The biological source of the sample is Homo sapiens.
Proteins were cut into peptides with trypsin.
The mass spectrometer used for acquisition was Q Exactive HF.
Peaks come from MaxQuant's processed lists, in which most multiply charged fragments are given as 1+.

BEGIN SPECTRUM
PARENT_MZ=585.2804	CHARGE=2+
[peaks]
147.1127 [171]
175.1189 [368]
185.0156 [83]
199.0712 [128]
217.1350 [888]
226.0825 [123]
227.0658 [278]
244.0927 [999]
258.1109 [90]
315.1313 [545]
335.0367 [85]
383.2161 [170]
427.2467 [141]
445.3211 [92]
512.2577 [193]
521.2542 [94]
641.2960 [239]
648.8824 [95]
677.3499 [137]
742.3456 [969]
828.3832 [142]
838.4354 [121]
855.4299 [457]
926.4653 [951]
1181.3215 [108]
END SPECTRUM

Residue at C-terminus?
Residue: arginine (R).

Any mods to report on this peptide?
No.

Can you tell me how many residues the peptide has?
Residue count: 10.

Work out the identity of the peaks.
y(1) 175.1189
y(3) 383.2161
y(4) 512.2577
y(5) 641.2960
y(6) 742.3456
y(7) 855.4299
y(8) 926.4653
b(2) 244.0927
b(3) 315.1313
b(2)-H2O 226.0825
b(2)-NH3 227.0658

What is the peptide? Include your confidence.
DQALTEEHAR
Conf.: high, 99%
Also possible: none

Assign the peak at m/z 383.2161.
The m/z 383.2161 peak is y(3), meaning the last 3 residues (HAR), charge 1+.

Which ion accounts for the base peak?
The peak at m/z 244.0927 is b(2): the first 2 residues (DQ), charge 1+.